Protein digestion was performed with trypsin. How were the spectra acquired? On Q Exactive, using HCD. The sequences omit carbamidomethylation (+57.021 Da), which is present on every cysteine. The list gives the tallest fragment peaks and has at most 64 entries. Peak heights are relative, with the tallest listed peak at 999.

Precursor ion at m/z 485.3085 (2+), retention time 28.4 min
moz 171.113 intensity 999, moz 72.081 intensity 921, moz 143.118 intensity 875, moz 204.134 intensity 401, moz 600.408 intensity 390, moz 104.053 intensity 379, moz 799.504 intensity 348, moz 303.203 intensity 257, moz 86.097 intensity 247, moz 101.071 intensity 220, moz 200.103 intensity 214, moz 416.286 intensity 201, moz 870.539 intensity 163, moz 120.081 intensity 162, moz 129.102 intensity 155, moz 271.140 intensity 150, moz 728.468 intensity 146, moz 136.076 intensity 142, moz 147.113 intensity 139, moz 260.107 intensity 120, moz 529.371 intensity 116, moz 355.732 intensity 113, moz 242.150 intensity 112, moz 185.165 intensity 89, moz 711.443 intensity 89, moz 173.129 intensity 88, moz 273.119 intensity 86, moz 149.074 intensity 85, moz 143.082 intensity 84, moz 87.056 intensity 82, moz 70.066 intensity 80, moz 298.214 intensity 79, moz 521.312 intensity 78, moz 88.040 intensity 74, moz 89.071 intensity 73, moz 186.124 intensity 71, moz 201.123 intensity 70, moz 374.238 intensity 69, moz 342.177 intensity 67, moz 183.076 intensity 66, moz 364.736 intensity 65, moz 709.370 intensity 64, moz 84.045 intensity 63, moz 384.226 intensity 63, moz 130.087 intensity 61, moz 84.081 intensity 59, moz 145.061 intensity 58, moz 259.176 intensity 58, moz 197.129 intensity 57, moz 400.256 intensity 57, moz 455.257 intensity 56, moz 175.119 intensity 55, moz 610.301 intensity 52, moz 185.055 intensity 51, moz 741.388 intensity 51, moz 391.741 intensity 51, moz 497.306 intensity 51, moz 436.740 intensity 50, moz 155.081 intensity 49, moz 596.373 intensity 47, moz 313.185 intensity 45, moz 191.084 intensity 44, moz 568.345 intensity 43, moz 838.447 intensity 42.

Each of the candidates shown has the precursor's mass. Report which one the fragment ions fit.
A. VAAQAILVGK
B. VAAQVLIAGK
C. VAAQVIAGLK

Candidate A, VAAQAILVGK. Matching the b and y ions to the spectrum gives 13 for A, 10 for B and 9 for C.

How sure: firm, 99%
Assigned peaks: V immonium (72.081), Q-NH3 immonium (84.045), K-NH3 immonium (84.081), L/I immonium (86.097), Q immonium (101.071), y1-H2O (129.102), y1-NH3 (130.087), internal-AA (143.082), a2 (143.118), y1 (147.113), b2 (171.113), y2-H2O (186.124), internal-AQ (200.103), y2 (204.134), b3 (242.150), internal-AAQ (271.140), internal-AIL (298.214), y3 (303.203), internal-QAI (313.185), internal-AAQA (342.177), y7(2+) (364.736), internal-AQAI (384.226), y8-NH3(2+) (391.741), y8(2+) (400.256), y4 (416.286), y5 (529.371), y6 (600.408), y7-NH3 (711.443), y7 (728.468), y8 (799.504), y9 (870.539)